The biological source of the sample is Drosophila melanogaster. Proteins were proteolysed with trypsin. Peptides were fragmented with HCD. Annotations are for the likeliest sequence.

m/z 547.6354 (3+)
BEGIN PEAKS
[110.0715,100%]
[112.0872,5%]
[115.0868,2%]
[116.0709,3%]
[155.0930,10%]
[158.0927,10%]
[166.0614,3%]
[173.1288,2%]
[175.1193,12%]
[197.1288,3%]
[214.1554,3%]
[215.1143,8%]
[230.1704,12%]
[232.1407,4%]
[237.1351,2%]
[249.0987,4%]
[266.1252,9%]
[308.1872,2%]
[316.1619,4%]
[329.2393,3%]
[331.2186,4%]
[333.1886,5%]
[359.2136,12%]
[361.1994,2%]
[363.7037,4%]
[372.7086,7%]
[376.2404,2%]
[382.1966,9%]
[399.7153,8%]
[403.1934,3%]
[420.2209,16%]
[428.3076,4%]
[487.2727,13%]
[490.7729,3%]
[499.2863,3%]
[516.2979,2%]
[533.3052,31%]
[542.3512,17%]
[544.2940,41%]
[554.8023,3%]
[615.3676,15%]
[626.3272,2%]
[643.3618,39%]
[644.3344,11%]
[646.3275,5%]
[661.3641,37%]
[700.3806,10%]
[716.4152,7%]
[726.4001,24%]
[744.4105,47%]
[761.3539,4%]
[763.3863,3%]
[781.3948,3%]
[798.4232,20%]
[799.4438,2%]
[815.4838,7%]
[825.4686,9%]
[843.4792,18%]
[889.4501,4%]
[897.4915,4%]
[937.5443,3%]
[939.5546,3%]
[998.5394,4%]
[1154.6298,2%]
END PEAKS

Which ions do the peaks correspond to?
  175.1193 y1
  232.1407 y2
  333.1886 y3
  420.2209 y4
  533.3052 y5
  661.3641 y6
  798.4232 y7
  399.7153 y7^2
  897.4915 y8
  998.5394 y9
  1154.6298 y11
  359.2136 b1
  487.2727 b2
  544.2940 b3
  643.3618 b4
  744.4105 b5
  843.4792 b6
  490.7729 b7^2
  554.8023 b8^2
  158.0927 y1-NH3
  215.1143 y2-NH3
  316.1619 y3-NH3
  403.1934 y4-NH3
  644.3344 y6-NH3
  781.3948 y7-NH3
  726.4001 b5-H2O
  825.4686 b6-H2O
  331.2186 a1
  516.2979 a3
  615.3676 a4
  716.4152 a5
  815.4838 a6
  237.1351 VH internal
  266.1252 HQ internal
  110.0715 immonium H
  112.0872 immonium R-NH3
  230.1704 intact tag

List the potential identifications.
(+229.16)-EQGVTVHQLSTGR
Probability: 99%